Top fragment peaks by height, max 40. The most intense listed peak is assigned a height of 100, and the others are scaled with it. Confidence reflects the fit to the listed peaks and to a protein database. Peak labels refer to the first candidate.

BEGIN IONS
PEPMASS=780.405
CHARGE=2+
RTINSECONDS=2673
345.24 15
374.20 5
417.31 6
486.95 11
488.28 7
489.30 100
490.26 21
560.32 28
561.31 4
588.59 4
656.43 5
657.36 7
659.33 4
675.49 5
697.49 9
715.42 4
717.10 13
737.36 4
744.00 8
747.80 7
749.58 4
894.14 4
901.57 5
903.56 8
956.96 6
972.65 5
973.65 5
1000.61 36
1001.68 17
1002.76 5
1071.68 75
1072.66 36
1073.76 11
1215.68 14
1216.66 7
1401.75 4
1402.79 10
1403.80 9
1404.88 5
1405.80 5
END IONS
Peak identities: y3+ at 345.24; y7+ at 659.33; y9+ at 903.56; y10+ at 1000.61; y11+ at 1071.68; b2+ at 374.20; b3+ at 489.30; b4+ at 560.32; b5+ at 657.36; b7+ at 901.57; b8+ at 972.65; b11+ at 1215.68; b3+ 13C at 490.26; b4+ 13C at 561.31; y10+ 13C at 1001.68; y11+ 13C at 1072.66; b11+ 13C at 1216.66
Best match: (tmt)-SGDAPPFAAGDAVR [99%]
PTMs: a TMT 6/10/11-plex tag on the N-terminus
Formula: C65[13C]4H107N18[15N]O22
Theoretical neutral mass: 1558.7943 Da
Intensity explained: 72%
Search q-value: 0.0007
Protein match: Uncharacterized protein (PCAL00307_LOCUS9444, A0A7S3ZU15)
Protein positions: 524-537
Organism: Pelagomonas calceolata
Observed mass: 1558.795 Da

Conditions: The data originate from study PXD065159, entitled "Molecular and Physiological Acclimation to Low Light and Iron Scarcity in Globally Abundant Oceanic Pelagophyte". The sample comes from Pelagomonas calceolata. Cell pellets lysed, proteins reduced, alkylated, trypsin digested, C18 desalted, TMT10plex labelled with pooled reference channels, five sets fractionated by high-pH C18 and analysed on an LTQ Orbitrap Velos. The sample: strain: CCMP1756; material: cells; medium: Aquil synthetic seawater; mixed conditions: iron replete, deplete and resupply at high and low light, day and night, plus pooled reference; fraction: 3. The enzyme used for digestion was trypsin. Measured on LTQ Orbitrap Velos (CID). Low-resolution MS/MS; allow 0.5 m/z on fragment masses.